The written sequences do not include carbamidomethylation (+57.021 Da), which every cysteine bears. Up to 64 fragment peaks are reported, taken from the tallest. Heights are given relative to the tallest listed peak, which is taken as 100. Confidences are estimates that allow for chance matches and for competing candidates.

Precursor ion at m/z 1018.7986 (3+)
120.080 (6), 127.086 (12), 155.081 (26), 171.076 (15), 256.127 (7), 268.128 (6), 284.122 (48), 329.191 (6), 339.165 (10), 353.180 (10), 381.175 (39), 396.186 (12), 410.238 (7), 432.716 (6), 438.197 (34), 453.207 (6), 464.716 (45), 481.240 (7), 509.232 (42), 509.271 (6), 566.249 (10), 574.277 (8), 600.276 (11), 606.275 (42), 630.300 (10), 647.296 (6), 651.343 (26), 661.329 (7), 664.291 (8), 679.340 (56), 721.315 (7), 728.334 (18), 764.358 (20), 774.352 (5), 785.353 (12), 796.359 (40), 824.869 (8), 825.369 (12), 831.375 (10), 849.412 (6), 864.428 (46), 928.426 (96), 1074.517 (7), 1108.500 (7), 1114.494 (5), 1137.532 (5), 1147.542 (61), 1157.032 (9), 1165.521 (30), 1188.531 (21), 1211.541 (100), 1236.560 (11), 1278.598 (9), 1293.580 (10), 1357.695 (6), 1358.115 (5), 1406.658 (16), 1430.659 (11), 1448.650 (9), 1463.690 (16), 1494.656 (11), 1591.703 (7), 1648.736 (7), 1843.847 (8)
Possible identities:
  GLP[+15.9949]GPP[+15.9949]GAP[+15.9949]GPQGFQGPPGEPGEPGGSGPM[+15.9949]GPR, very low, 25%
  GLP[+15.9949]GPP[+15.9949]GAP[+15.9949]GPQGFQGPPGEPGEPGGSGP[+15.9949]MGPR, very low, 10%
  none of these, moderate, 65%
The peaks do not settle the modification site.
Measured neutral mass: 3053.374 Da
Fragment ions for the first candidate: 1211.541 y13 | 928.426 y10 | 1147.542 y13-CH4SO | 679.340 b8 | 284.122 internal PGE | 864.428 y10-CH4SO | 464.716 y10++ | 606.275 y13++ | 509.232 internal P[+15.9949]GPP[+15.9949]GA | 796.359 y17++ | 381.175 internal P[+15.9949]GPP[+15.9949] | 438.197 internal P[+15.9949]GPP[+15.9949]G | 155.081 internal GP | 651.343 a8 | 1188.531 y25++ | 764.358 y17-CH4SO++ | 1463.690 b16 | 1406.658 b15 | 171.076 internal P[+15.9949]G | 825.369 y18++ iso1 | 396.186 internal P[+15.9949]GPQ | 127.086 internal GP-CO | 1494.656 y16 | 1430.659 y16-CH4SO | 600.276 internal P[+15.9949]GPQGF | 339.165 internal PP[+15.9949]GA | 630.300 y6 | 831.375 y9 | 1278.598 b14 | 574.277 y13-CH4SO++ | 824.869 y18++ | 1843.847 b20 | 1591.703 y17 | 661.329 b8-H2O | 1648.736 y18 | 1074.517 b12 | 432.716 y10-CH4SO++ | 453.207 internal P[+15.9949]GPQG | 120.080 imm F | 268.128 internal P[+15.9949]GP | 329.191 y3 | 849.412 b10 | 1114.494 y12 | 774.352 y8

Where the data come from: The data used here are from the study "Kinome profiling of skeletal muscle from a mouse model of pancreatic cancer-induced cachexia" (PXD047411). The sample originates from Mus musculus. Sample conditions: strain: C57BL/6J; material: quadriceps muscle; extract: multiplexed kinase inhibitor bead enrichment. The peptides come from proteins digested with trypsin. Fragmentation by HCD; spectra measured on Q Exactive HF.